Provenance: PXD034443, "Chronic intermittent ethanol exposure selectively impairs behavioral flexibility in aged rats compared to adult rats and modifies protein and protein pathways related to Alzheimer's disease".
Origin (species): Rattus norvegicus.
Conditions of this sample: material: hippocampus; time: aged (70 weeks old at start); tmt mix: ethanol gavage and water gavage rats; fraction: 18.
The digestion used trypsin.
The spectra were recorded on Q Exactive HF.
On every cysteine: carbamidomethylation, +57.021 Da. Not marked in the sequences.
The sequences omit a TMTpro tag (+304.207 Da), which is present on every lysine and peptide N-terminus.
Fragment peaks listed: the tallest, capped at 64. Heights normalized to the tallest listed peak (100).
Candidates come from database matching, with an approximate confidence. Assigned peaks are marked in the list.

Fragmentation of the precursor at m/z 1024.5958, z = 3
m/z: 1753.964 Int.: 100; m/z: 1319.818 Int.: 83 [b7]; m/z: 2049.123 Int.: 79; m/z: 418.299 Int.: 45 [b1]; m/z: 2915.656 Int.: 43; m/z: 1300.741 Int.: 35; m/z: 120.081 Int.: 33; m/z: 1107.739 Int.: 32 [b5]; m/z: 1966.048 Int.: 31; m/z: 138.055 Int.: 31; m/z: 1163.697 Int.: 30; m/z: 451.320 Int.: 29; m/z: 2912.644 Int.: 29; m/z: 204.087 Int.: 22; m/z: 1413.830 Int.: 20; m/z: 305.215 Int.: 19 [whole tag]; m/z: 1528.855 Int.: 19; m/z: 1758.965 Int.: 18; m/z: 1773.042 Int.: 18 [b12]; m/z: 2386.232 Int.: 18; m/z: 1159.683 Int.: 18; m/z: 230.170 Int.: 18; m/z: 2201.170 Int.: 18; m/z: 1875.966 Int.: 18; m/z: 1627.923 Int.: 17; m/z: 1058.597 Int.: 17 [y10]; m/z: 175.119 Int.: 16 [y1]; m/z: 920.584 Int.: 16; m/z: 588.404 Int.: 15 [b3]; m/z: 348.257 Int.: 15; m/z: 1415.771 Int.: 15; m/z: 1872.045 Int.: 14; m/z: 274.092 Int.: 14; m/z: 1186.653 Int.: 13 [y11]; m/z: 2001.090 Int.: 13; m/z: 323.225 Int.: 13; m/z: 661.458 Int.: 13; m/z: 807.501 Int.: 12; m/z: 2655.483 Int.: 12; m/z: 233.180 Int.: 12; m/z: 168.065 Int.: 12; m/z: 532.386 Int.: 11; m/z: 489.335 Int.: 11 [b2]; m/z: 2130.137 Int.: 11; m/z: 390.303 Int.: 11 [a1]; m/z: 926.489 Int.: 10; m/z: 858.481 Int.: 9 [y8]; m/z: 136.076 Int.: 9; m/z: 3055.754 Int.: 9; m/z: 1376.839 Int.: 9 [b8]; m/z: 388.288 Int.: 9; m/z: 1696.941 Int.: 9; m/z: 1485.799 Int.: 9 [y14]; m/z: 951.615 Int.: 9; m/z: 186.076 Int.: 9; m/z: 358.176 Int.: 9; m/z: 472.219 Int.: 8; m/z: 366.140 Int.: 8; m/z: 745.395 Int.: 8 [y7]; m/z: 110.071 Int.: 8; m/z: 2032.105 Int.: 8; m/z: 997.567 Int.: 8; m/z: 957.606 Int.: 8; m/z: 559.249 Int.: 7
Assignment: IAVSKPN(+0.98)GPLADLQSLLQSGAQVR (confidence 98%)
Modifications: deamidation on N7; Calculated mass: 3070.7636 Da; Precursor mass error: +0.6 ppm; Source protein: 5'-3' exonuclease PLD3 (Pld3, Q5FVH2); Measured neutral mass: 3070.766 Da